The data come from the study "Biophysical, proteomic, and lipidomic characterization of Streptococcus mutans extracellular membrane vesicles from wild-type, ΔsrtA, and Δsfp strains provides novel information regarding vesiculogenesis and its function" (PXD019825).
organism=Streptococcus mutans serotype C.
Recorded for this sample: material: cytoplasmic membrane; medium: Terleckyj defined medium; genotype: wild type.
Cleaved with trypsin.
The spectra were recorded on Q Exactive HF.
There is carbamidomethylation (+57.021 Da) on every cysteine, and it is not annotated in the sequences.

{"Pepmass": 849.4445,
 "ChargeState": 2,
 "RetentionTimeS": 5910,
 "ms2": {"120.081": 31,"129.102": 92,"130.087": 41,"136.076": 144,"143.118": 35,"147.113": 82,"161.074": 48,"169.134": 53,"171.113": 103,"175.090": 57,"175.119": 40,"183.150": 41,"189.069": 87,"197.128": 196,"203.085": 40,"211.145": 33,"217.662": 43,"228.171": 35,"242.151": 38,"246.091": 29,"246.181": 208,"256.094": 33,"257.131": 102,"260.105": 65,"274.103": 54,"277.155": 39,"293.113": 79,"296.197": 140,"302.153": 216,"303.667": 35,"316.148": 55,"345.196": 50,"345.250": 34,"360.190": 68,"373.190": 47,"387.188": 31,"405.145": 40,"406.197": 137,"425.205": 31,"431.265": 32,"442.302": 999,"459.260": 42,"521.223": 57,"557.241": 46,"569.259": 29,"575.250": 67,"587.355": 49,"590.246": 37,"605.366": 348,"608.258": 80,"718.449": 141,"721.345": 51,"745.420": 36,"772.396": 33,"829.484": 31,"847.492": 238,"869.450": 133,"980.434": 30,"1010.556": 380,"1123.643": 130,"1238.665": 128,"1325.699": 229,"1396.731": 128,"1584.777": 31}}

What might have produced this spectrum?
LGMASDLYEIYPVVK
P(correct): 99%

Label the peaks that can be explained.
129.102 = y1-H2O; 130.087 = y1-NH3; 136.076 = immonium Y; 143.118 = a2; 147.113 = y1; 161.074 = int GM-CO; 169.134 = int PV-CO; 171.113 = b2; 175.090 = int MA-CO; 189.069 = int GM; 197.128 = int PV; 203.085 = int MA; 228.171 = y2-H2O; 246.181 = y2; 256.094 = int ASD-H2O; 260.105 = int GMA; 274.103 = int ASD; 277.155 = int LY; 293.113 = int YE; 296.197 = int PVV; 302.153 = b3; 316.148 = int SDL; 345.196 = a4; 345.250 = y3; 360.190 = int YPV; 373.190 = b4; 387.188 = int ASDL; 405.145 = int MASD; 406.197 = int LYE; 442.302 = y4; 459.260 = int YPVV; 521.223 = int DLYE; 557.241 = b6-H2O; 569.259 = int YEIY; 575.250 = b6; 605.366 = y5; 718.449 = y6; 829.484 = y7-H2O; 847.492 = y7; 980.434 = b9; 1010.556 = y8; 1123.643 = y9; 1238.665 = y10; 1325.699 = y11; 1396.731 = y12

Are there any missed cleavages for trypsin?
No missed sites.

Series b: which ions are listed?
b2, b3, b4, b6 and b9.